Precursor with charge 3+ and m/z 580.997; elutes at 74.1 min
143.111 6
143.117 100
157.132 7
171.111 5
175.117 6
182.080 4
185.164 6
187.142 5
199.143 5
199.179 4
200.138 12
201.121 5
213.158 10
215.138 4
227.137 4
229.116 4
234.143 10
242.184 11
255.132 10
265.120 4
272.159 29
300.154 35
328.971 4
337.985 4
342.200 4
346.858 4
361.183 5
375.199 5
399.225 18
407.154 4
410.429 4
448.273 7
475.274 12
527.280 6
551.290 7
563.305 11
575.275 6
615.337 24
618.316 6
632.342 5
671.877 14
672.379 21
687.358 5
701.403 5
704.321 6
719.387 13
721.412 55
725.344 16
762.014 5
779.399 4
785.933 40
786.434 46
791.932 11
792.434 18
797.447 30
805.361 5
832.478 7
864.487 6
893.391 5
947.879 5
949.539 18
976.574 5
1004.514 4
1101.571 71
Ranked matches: {"[+57.0215]-IEVIKPGDLGVDLTSK": "85%", "another sequence or form": "15%"}
Formula: C77H133N19O26 | Explained intensity: 68% | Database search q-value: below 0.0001 | Protein's organism: Homo sapiens
Fragment matches: 143.12 [a1], 171.11 [b1], 185.16 [internal VI-CO], 187.14 [internal LT-CO], 201.12 [internal EV-CO], 213.16 [internal VI], 215.14 [internal LT], 229.12 [internal EV], 234.14 [y2], 242.18 [internal IK], 272.16 [a2], 300.15 [b2], 342.20 [internal EVI], 399.23 [b3], 448.27 [y4], 551.29 [y11 2+], 563.31 [y5], 615.34 [y12 2+], 671.88 [y13 2+], 672.38 [y13 2+ isotope], 719.39 [y7], 721.41 [y14 2+], 785.93 [y15 2+], 786.43 [y15 2+ isotope], 832.48 [y8], 1004.51 [y10], 1101.57 [y11]

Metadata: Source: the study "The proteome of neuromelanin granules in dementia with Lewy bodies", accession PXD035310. organism=Homo sapiens. Protease for the digest: trypsin. Which instrument and fragmentation? Orbitrap Fusion Lumos and HCD.